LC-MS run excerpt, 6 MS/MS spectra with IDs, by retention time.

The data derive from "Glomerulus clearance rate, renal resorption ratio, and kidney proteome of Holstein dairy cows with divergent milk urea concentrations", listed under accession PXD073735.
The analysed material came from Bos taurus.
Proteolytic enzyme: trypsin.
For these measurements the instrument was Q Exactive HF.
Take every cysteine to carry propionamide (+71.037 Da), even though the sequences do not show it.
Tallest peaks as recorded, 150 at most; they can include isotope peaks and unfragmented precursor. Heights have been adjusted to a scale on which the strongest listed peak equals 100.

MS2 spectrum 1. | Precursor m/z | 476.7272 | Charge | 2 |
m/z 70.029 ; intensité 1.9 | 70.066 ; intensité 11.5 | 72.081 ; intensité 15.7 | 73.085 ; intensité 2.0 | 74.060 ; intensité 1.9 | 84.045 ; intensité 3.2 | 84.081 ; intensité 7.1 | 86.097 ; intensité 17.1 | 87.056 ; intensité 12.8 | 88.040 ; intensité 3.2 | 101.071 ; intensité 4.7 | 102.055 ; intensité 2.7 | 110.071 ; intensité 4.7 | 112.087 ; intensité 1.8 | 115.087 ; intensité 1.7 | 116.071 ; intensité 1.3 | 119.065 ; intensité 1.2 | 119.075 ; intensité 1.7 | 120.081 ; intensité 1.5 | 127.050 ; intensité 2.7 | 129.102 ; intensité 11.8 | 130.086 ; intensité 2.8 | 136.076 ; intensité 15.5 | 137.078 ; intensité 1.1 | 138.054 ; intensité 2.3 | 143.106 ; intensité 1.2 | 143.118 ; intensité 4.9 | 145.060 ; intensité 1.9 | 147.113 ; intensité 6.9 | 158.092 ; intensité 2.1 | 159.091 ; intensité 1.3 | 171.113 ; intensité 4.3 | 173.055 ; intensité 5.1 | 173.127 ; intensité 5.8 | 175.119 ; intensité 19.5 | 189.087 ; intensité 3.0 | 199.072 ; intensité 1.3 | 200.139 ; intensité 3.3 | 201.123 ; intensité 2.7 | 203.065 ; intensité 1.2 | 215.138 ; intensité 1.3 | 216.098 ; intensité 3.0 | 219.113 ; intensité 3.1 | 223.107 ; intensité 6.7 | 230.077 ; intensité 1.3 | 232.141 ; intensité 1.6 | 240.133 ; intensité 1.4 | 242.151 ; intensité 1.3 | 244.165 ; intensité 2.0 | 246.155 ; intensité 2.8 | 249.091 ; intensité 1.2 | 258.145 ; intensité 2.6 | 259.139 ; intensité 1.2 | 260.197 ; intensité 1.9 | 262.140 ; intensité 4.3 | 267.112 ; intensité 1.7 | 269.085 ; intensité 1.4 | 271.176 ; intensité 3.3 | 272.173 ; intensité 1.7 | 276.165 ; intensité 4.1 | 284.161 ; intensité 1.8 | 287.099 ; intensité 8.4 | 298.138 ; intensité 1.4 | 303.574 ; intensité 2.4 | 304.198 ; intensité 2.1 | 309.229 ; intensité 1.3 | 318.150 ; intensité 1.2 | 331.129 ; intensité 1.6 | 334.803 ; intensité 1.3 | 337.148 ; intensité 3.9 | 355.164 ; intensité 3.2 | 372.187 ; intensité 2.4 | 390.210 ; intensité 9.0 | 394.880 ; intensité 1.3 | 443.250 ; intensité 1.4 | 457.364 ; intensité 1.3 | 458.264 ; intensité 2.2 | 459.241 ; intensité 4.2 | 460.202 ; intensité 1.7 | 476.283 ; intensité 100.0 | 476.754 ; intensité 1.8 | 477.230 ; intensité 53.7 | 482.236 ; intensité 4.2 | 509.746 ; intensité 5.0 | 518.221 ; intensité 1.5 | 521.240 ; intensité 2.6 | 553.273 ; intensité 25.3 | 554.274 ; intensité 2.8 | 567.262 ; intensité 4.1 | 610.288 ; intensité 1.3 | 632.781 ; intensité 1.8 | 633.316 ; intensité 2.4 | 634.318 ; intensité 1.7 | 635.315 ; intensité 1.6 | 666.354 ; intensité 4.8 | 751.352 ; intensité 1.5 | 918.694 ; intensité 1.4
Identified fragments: 175.119 is y1 +R; 276.165 is y2 +T; 390.210 is y3 +N; 553.273 is y4 +Y; 666.354 is y5 +I; 173.055 is b2 +GD; 287.099 is b3 +N; 158.092 is y1-17; 259.139 is y2-17; 269.085 is b3-18; 145.060 is a2; 74.060 is Imm-T; 86.097 is Imm-L/I; 87.056 is Imm-N; 88.040 is Imm-D; 112.087 is Imm-R-17; 136.076 is Imm-Y; 137.078 is Imm-Y 13C; 554.274 is y4 13C
Best hit: GDNIYNTR (very high)
Mass error: -1.2 ppm
Cleavages seen: 6 of 7
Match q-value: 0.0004
Source protein: Elongation factor G, mitochondrial (GFM1, A0AAA9TGR1)
Protein's organism: Bos taurus
Order not fixed by the main ion series: G1-D2

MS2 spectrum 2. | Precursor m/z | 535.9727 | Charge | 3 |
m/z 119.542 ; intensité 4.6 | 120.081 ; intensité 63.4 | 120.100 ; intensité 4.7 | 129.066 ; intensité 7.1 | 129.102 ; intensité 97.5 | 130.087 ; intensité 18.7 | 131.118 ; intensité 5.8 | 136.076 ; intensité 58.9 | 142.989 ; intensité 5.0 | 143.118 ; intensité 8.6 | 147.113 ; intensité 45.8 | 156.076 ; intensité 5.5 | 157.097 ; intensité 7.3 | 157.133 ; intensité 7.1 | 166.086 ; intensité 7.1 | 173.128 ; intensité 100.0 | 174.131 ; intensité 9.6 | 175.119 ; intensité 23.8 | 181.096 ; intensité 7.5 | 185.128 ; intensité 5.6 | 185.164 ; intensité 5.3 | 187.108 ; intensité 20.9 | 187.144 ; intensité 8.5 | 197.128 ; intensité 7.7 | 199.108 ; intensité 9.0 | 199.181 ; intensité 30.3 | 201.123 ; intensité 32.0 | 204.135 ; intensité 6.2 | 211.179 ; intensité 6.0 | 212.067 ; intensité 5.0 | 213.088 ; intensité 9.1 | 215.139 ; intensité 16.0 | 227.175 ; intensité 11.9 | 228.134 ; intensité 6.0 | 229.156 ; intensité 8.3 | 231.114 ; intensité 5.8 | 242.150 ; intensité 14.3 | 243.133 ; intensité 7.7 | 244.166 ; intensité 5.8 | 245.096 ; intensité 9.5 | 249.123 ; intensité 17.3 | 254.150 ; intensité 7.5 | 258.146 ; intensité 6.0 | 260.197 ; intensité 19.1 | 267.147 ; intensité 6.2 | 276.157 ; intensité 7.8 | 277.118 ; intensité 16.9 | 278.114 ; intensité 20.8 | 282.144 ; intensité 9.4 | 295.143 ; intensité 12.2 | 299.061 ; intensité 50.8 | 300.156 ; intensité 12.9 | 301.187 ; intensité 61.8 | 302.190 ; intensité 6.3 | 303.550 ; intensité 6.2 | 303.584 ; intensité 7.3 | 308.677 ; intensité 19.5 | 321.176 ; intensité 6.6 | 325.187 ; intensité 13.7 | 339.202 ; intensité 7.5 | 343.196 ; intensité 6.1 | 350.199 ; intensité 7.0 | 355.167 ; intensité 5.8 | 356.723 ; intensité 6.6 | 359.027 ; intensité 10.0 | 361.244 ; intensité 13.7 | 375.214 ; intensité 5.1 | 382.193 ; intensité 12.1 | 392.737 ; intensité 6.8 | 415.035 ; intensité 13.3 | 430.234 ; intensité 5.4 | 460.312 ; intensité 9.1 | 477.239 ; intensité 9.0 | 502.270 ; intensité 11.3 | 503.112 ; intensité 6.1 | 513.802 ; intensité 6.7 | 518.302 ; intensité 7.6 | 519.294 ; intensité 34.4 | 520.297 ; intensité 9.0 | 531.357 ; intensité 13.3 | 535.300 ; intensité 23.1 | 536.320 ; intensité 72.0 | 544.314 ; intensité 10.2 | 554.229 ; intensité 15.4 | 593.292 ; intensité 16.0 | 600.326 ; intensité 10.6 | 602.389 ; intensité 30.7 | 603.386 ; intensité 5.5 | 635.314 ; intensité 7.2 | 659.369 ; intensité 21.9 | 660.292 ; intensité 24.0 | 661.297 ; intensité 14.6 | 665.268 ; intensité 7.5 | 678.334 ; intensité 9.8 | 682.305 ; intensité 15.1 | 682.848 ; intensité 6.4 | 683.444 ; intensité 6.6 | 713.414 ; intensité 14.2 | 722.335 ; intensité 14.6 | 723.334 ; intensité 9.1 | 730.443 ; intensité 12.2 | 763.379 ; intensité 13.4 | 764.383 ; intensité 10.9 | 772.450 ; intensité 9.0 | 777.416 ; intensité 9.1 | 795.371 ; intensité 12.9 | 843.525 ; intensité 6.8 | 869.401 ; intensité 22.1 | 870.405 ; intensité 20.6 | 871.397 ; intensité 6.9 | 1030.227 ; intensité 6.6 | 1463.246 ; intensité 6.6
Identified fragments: 147.113 is y1 +K; 260.197 is y2 +L; 361.244 is y3 +T; 460.312 is y4 +V; 531.357 is y5 +A; 602.389 is y6 +A; 730.443 is y7 +Q; 843.525 is y8 +L; 544.314 is y10^2 +PM(+15.99); 519.294 is b4; 308.677 is b5^2 +P; 763.379 is b6 +M(+15.99); 382.193 is b6^2; 129.102 is y1-18; 130.087 is y1-17; 713.414 is y7-17; 356.723 is y7-18^2; 339.202 is b3-17; 502.270 is b4-17; 242.150 is internal AAV; 343.196 is internal AAVT; 136.076 is Imm-Y; 520.297 is b4 13C; 764.383 is b6 13C
Best hit: KINYPM(+15.99)LQAAVTLK (very high)
Mass error: +0.2 ppm
Cleavages seen: 10 of 13
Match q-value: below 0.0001
Source protein: Epoxide hydrolase 2 (EPHX2, F6QS88)
Protein's organism: Bos taurus
Order not fixed by the main ion series: K1-Y4

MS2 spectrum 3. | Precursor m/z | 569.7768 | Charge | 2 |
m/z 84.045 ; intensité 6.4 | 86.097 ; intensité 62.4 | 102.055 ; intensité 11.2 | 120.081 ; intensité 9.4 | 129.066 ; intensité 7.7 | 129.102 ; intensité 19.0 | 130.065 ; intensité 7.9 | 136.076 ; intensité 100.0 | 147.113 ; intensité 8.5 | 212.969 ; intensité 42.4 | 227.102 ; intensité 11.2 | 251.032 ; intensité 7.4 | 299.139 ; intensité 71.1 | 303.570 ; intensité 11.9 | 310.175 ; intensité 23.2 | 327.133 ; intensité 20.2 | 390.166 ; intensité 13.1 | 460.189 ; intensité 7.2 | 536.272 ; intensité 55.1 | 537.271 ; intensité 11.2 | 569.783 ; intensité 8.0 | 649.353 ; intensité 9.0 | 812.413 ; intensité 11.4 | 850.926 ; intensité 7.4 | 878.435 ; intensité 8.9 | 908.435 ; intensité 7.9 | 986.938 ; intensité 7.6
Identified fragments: 147.113 is y1 +K; 310.175 is y2 +Y; 536.272 is y4 +PE; 649.353 is y5 +I; 812.413 is y6 +Y; 327.133 is b2 +YY; 129.102 is y1-18; 299.139 is a2; 227.102 is internal PE; 390.166 is internal PEY; 537.271 is internal YYIP; 84.045 is Imm-E-18; 86.097 is Imm-L/I; 102.055 is Imm-E; 136.076 is Imm-Y
Best hit: YYYIPEYK (very high)
Mass error: +0.7 ppm
Cleavages seen: 5 of 7
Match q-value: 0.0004
Source protein: NADH dehydrogenase [ubiquinone] 1 alpha subcomplex assembly factor 2 (NDUFAF2, Q32P65)
Protein's organism: Bos taurus
Order not fixed by the main ion series: P5-E6

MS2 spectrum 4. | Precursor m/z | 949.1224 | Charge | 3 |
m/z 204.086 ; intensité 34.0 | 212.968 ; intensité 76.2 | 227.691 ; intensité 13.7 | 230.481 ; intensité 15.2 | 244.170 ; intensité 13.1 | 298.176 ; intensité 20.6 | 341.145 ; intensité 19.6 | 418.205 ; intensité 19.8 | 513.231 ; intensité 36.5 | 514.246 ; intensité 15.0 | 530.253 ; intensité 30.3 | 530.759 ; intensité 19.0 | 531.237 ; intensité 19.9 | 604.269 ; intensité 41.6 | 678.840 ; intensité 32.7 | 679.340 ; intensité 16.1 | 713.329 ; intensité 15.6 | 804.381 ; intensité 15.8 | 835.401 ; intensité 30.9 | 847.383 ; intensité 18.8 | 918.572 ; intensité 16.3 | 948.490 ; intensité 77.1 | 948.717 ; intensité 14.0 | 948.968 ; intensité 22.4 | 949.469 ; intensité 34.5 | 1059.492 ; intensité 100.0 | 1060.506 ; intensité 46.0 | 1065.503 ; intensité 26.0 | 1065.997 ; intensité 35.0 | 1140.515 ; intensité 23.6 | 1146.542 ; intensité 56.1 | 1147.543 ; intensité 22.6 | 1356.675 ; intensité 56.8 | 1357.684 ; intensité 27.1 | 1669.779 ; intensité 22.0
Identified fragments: 418.205 is y3 +ERN; 604.269 is y5 +GE; 804.381 is y7 +SL; 1059.492 is y10 +PAS; 530.253 is y10^2; 1146.542 is y11 +S; 1356.675 is y13 +PL; 678.840 is y13^2; 1669.779 is y16 +PSE; 835.401 is y16^2; 531.237 is b6; 341.145 is b4-18; 513.231 is b6-18; 298.176 is internal PLS; 530.759 is y10^2 13C; 679.340 is y13^2 13C; 1147.543 is y11 13C; 1357.684 is y13 13C
Best hit: GSVDTAPSSSVSTPSEPLSPASSLGEERN (high)
Mass error: +6.8 ppm
Cleavages seen: 8 of 28
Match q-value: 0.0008
Source protein: Glycogen [starch] synthase, muscle (GYS1, A7MB78)
Protein's organism: Bos taurus
Order not fixed by the main ion series: G1-A6, P7-T13, P14-E16, P17-L18, P20-S22, S23-L24, G25-E26, E27-N29

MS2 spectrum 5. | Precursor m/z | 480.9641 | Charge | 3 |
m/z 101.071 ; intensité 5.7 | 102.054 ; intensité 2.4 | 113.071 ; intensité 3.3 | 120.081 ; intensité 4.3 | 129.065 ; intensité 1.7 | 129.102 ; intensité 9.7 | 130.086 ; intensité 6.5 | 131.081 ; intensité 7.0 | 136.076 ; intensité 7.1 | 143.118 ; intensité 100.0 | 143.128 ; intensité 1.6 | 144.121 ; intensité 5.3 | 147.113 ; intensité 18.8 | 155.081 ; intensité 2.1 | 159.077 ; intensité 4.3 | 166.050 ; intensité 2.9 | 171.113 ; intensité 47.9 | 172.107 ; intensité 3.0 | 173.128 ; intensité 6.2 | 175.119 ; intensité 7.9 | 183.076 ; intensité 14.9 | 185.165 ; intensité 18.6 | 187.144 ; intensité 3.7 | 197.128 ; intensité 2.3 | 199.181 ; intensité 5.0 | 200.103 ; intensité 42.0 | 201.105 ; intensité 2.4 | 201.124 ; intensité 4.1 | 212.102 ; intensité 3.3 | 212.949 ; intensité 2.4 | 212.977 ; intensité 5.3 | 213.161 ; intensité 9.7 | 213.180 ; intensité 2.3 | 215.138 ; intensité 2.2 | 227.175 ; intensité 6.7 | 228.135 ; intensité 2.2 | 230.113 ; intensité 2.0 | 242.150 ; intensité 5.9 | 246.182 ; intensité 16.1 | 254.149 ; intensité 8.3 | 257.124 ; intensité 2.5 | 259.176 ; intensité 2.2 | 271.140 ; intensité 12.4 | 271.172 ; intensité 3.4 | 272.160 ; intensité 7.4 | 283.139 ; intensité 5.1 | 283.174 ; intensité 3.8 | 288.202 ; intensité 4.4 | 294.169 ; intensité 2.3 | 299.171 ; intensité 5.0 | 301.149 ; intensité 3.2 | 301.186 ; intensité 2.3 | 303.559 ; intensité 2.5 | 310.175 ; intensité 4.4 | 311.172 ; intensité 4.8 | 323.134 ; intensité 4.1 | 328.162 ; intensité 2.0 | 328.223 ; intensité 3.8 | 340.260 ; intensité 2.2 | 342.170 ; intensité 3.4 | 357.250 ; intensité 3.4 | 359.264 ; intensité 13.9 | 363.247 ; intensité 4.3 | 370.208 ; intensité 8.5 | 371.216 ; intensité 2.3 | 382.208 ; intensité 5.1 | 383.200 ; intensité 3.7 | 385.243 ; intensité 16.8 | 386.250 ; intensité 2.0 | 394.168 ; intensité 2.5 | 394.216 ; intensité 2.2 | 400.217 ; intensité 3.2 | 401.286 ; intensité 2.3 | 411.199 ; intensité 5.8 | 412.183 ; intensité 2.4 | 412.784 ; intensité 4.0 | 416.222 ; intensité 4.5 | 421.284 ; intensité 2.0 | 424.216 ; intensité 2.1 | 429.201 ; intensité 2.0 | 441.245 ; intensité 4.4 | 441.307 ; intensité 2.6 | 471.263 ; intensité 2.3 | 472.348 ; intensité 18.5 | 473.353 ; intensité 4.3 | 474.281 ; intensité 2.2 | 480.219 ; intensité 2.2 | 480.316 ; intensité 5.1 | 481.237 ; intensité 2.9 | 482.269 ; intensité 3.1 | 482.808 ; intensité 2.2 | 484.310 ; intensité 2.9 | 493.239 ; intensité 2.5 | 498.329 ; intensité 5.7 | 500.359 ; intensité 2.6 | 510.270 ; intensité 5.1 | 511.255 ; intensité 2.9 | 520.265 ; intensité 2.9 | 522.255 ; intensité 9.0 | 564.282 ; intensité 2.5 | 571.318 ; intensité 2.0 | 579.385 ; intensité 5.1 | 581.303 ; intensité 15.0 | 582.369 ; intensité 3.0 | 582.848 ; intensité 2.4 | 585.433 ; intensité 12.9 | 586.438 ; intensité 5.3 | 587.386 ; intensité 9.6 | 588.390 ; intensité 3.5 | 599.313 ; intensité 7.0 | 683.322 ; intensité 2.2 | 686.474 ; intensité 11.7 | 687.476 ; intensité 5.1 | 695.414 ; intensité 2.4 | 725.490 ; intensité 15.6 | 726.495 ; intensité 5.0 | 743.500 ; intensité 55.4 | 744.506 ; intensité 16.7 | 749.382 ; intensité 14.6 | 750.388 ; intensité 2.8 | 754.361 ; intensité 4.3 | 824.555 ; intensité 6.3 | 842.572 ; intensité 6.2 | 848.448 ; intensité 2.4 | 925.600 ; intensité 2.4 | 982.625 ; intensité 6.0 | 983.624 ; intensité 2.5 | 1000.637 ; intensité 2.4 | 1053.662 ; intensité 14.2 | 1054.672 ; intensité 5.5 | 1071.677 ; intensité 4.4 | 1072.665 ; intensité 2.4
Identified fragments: 147.113 is y1 +K; 246.182 is y2 +V; 359.264 is y3 +I; 472.348 is y4 +L; 585.433 is y5 +L; 686.474 is y6 +T; 743.500 is y7 +G; 842.572 is y8 +V; 1000.637 is y10 +GT; 1071.677 is y11 +A; 171.113 is b2 +AV; 242.150 is b3 +A; 370.208 is b4 +Q; 441.245 is b5 +A; 599.313 is b7 +GT; 129.102 is y1-18; 130.086 is y1-17; 725.490 is y7-18; 363.247 is y7-18^2; 824.555 is y8-18; 412.784 is y8-18^2; 925.600 is y9-18; 982.625 is y10-18; 1053.662 is y11-18; 424.216 is b5-17; 581.303 is b7-18; 143.118 is a2; 571.318 is a7; 129.065 is internal AG; 131.081 is internal GT-28; 159.077 is internal GT; 172.107 is internal AQ-28; 173.128 is internal TV-28; 185.165 is internal IV-28; 187.144 is internal TL-28; 197.128 is internal TL-18; 199.181 is internal LL-28; 200.103 is internal AQ; 201.124 is internal TV; 212.102 is internal AGT-18; 213.161 is internal IV; 215.138 is internal TL; 227.175 is internal LL; 230.113 is internal AGT; 254.149 is internal GTL-18; 257.124 is internal QAG; 271.140 is internal AQA; 272.160 is internal GTL; 299.171 is internal VAQ; 328.162 is internal AQAG; 328.223 is internal TLL; 340.260 is internal LLI; 385.243 is internal GTLL; 441.307 is internal TLLI; 101.071 is Imm-Q; 144.121 is a2 13C; 201.105 is internal AQ 13C; 386.250 is internal GTLL 13C; 473.353 is y4 13C; 586.438 is y5 13C; 687.476 is y6 13C; 726.495 is y7-18 13C; 744.506 is y7 13C; 983.624 is y10-18 13C; 1054.672 is y11-18 13C
Best hit: AVAQAGTVGTLLIVK (very high)
Mass error: -0.5 ppm
Cleavages seen: 12 of 14
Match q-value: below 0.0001
Source protein: Triokinase/FMN cyclase (TKFC, Q58DK4)
Protein's organism: Bos taurus
Order not fixed by the main ion series: A1-V2, G6-T7
Probably mixed in: RHPEYAVSVLLR, 3+, precursor 480.61. Ions: 175.119 is y1; 288.202 is y2; 294.169 is b2; 401.286 is y3; 520.265 is b4; 587.386 is y5; 683.322 is b5; 754.361 is b6

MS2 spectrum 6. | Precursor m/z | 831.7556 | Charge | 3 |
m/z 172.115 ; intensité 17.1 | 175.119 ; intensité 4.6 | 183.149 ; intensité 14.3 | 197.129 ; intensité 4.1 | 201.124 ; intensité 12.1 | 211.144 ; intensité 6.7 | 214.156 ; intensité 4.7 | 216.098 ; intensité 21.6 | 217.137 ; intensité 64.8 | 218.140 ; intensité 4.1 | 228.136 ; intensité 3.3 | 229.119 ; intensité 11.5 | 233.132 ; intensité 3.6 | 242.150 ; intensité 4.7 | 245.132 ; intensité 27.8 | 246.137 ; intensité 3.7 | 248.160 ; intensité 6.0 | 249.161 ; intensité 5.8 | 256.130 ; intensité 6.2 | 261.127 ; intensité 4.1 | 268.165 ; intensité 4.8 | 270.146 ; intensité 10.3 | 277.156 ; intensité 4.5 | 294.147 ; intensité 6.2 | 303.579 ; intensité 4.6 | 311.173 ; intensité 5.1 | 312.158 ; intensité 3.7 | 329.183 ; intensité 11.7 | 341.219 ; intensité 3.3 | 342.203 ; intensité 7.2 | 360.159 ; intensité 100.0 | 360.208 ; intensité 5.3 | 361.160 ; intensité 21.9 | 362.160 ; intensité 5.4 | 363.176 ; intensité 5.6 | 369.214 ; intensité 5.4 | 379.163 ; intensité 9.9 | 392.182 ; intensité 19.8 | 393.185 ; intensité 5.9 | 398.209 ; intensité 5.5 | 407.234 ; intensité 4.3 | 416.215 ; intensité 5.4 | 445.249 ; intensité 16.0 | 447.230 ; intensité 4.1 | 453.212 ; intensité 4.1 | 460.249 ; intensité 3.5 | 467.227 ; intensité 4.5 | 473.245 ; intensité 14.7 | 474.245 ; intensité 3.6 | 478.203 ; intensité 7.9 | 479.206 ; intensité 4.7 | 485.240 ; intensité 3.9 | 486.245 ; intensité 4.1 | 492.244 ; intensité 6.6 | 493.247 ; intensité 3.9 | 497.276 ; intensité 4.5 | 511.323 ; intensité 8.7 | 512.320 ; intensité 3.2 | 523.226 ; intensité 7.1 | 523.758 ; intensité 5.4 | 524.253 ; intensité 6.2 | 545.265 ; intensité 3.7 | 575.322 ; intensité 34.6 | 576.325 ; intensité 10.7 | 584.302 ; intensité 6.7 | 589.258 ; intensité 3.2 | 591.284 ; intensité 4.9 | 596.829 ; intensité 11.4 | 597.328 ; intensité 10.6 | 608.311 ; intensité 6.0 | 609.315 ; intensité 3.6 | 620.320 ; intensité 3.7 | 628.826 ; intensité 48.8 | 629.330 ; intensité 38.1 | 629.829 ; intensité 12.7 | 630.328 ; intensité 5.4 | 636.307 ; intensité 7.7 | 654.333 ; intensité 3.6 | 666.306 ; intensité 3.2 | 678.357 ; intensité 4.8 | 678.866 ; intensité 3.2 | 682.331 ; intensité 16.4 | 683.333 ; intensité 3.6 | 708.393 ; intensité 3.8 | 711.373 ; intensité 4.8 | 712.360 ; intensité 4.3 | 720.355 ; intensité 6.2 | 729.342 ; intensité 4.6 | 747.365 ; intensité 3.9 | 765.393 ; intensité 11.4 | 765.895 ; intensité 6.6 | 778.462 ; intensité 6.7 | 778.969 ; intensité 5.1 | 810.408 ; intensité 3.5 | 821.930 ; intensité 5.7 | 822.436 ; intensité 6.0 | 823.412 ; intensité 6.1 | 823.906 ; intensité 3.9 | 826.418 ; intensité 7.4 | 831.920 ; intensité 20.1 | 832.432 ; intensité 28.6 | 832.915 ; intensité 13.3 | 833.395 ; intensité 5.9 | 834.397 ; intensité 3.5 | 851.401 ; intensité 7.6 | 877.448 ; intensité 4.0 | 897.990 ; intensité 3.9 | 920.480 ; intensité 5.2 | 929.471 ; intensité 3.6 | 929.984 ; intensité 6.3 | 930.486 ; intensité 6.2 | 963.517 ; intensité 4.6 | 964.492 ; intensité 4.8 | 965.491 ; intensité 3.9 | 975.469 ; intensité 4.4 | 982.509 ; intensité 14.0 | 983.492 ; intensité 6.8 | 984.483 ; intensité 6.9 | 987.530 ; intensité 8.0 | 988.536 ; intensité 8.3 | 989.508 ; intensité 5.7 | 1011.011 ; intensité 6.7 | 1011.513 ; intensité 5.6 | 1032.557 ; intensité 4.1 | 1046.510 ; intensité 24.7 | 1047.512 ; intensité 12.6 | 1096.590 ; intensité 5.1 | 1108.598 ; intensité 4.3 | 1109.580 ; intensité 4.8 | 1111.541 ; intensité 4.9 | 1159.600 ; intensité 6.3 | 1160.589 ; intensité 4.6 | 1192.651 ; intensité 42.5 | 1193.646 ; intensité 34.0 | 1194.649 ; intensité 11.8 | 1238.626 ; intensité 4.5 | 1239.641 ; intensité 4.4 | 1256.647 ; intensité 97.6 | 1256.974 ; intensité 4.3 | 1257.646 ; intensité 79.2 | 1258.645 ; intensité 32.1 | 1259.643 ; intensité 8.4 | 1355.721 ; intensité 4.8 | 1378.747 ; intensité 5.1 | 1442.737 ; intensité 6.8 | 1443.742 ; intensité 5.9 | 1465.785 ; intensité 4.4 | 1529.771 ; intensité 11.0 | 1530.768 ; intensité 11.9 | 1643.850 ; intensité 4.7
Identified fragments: 294.147 is y2 +M(+15.99)K; 407.234 is y3 +L; 575.322 is y5 +PA; 826.418 is y7 +NH; 1046.510 is y9 +GY; 523.758 is y9^2; 1159.600 is y10 +I; 1256.647 is y11 +P; 628.826 is y11^2; 1355.721 is y12 +V; 678.357 is y12^2; 1442.737 is y13 +S; 1529.771 is y14 +S; 765.393 is y14^2; 821.930 is y15^2 +I; 929.471 is y17^2 +SQ; 1011.011 is y18^2 +Y; 245.132 is b2 +ML; 360.159 is b3 +D; 473.245 is b4 +L; 636.307 is b5 +Y; 851.401 is b7 +SQ; 964.492 is b8 +I; 511.323 is y5-64; 982.509 is y9-64; 1192.651 is y11-64; 596.829 is y11-64^2; 620.320 is y11-17^2; 1378.747 is y13-64; 1465.785 is y14-64; 877.448 is y16-17^2; 920.480 is y17-18^2; 833.395 is b7-18; 217.137 is a2; 445.249 is a4; 608.311 is a5; 183.149 is internal PI-28; 197.129 is internal VP; 201.124 is internal IS; 211.144 is internal PI; 214.156 is internal QI-28; 216.098 is internal SQ; 229.119 is internal LD; 233.132 is internal LM(+15.99)-28; 242.150 is internal QI; 249.161 is internal LY-28; 261.127 is internal LM(+15.99); 268.165 is internal PIG; 277.156 is internal LY; 311.173 is internal SQI-18; 329.183 is internal SQI; 342.203 is internal LDL; 379.163 is internal YSQ; 392.182 is internal DLY; 416.215 is internal SQIS; 492.244 is internal LYSQ; 682.331 is internal PIGYNH; 218.140 is a2 13C; 246.137 is b2 13C; 361.160 is b3 13C; 393.185 is internal DLY 13C; 474.245 is b4 13C; 493.247 is internal LYSQ 13C; 576.325 is y5 13C; 597.328 is y11-64^2 13C; 609.315 is a5 13C; 629.330 is y11^2 13C; 629.829 is y11^2 13C2; 630.328 is y11^2 13C3; 683.333 is internal PIGYNH 13C; 765.895 is y14^2 13C; 822.436 is y15^2 13C; 834.397 is b7-18 13C; 965.491 is b8 13C; 1011.513 is y18^2 13C; 1047.512 is y9 13C; 1193.646 is y11-64 13C; 1194.649 is y11-64 13C2; 1257.646 is y11 13C; 1258.645 is y11 13C2; 1259.643 is y11 13C3; 1443.742 is y13 13C; 1530.768 is y14 13C
Best hit: MLDLYSQISSVPIGYNHPALM(+15.99)K (very high)
Mass error: +0.2 ppm
Cleavages seen: 15 of 21
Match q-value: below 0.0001
Source protein: 4-aminobutyrate aminotransferase, mitochondrial (ABAT, F1MFB7)
Protein's organism: Bos taurus
Order not fixed by the main ion series: M1-L2, S6-Q7, G14-Y15, N16-H17, P18-A19, M21-K22